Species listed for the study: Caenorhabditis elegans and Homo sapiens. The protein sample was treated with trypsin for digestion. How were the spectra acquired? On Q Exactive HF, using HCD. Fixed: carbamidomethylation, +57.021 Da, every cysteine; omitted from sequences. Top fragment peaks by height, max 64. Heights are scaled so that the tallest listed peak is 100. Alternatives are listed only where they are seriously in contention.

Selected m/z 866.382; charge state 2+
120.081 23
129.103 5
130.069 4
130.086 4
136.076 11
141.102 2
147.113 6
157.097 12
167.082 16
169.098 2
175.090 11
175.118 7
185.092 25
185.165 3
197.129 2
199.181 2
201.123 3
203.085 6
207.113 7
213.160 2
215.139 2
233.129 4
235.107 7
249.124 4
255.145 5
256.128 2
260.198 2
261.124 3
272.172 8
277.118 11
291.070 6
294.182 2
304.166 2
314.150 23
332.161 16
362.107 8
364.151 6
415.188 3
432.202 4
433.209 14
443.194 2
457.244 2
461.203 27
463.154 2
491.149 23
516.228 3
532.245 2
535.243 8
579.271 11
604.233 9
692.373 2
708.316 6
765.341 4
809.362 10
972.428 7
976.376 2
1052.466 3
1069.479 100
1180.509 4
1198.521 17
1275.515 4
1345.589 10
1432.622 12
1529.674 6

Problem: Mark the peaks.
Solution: y1 +R at 175.118; y2 +P at 272.172; y3 +C at 432.202; y4 +F at 579.271; y5 +E at 708.316; y6 +T at 809.362; y7 +Y at 972.428; y8 +P at 1069.479; y8++ at 535.243; y9 +E at 1198.521; y10 +F at 1345.589; y11 +S at 1432.622; y12 +P at 1529.674; y12++ at 765.341; b2 +MA at 203.085; y2-NH3 at 255.145; y9-H2O at 1180.509; b5-H2O at 516.228; a2 at 175.090; int(AP-CO) at 141.102; int(PS-CO) at 157.097; int(PS-H2O) at 167.082; int(AP) at 169.098; int(PS) at 185.092; int(SF-CO) at 207.113; int(PY-CO) at 233.129; int(SF) at 235.107; int(FE-CO) at 249.124; int(APS) at 256.128; int(PY) at 261.124; int(FE) at 277.118; int(PSF-H2O) at 314.150; int(PSF) at 332.161; int(SFE) at 364.151; int(PSFE) at 461.203; imm(F) at 120.081; imm(Y) at 136.076

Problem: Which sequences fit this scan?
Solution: MAPSFEPYTEFCPR
How sure: almost certain, 99%

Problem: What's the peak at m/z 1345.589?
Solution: Assignment for m/z 1345.589: y10, i.e. the last 10 residues (FEPYTEFCPR), charge 1+.